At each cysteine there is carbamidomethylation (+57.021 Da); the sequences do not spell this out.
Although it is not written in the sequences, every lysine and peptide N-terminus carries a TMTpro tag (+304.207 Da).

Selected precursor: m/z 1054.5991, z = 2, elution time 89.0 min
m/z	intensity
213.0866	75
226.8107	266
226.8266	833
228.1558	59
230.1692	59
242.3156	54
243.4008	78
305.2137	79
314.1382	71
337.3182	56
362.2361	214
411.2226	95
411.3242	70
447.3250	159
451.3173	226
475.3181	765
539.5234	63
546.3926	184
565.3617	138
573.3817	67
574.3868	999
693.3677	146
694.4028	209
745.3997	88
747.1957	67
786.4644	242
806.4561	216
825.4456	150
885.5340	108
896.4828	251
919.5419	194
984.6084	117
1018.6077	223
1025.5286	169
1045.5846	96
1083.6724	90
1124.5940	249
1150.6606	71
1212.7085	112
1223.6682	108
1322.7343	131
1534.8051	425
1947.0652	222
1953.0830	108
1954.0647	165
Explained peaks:
m/z 451.3173: y1+
m/z 565.3617: y2+
m/z 694.4028: y3+
m/z 825.4456: y4+
m/z 896.4828: y5+
m/z 1025.5286: y6+
m/z 1124.5940: y7+
m/z 1223.6682: y8+
m/z 1322.7343: y9+
m/z 1534.8051: y11+
m/z 362.2361: b1+
m/z 475.3181: b2+
m/z 574.3868: b3+
m/z 786.4644: b5+
m/z 885.5340: b6+
m/z 984.6084: b7+
m/z 1083.6724: b8+
m/z 1212.7085: b9+
m/z 447.3250: a2+
m/z 546.3926: a3+
m/z 1045.5846: precursor-H2O++
m/z 213.0866: int. PD
m/z 411.2226: int. VPDV
m/z 305.2137: tag ion
Possible peptides:
#1 GLVPDVVVEAMENK (confidence 99%)
Formula: C81[13C]14H160N18[15N]4O28S
Theoretical neutral mass: 2107.1844 Da
Bonds covered: 12 of 13
Protein's organism: Bdellovibrio bacteriovorus
Measured neutral mass: 2107.184 Da
Residues whose order the peaks leave open: P4-D5

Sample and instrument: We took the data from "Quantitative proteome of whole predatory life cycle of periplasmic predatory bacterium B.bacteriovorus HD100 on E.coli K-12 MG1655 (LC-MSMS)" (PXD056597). Source organism: Bdellovibrio bacteriovorus HD100. Sample conditions: strain: HD100 and K-12 MG1655; material: cell pellet; genotype: wild type; medium: Ca/HEPES buffer. The peptides result from digestion with trypsin. Measurements were performed with Orbitrap Fusion Lumos as the instrument.